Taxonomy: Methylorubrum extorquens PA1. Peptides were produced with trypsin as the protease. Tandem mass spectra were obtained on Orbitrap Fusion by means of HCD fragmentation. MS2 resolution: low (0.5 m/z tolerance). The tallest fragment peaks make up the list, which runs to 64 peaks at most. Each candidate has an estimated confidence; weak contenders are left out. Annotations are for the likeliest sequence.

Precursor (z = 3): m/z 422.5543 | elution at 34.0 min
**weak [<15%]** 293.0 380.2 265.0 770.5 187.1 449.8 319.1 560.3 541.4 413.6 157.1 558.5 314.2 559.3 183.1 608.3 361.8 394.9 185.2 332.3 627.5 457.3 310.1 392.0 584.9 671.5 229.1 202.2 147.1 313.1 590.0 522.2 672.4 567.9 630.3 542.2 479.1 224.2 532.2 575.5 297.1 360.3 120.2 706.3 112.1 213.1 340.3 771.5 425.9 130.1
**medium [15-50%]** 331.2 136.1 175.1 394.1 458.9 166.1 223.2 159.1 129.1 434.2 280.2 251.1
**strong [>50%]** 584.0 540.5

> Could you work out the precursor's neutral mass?
It comes to 1264.641 Da, via (m/z − 1.00728) × 3.

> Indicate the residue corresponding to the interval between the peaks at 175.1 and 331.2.
Gap 156.1: arginine (R), residue mass 156.1.

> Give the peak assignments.
175.1  y1 +R
331.2  y2 +R
166.1  y2^2
280.2  y4^2 +ID
394.1  y6^2 +VE
458.9  y7^2 +E
540.5  y8^2 +Y
584.0  y9^2 +S
187.1  b2 +VS
157.1  y1-H2O
314.2  y2-NH3
560.3  b5-H2O
159.1  a2
136.1  immonium Y

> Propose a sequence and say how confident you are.
VSYEVEIDRR
Estimated probability: 99%

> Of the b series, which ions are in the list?
b2.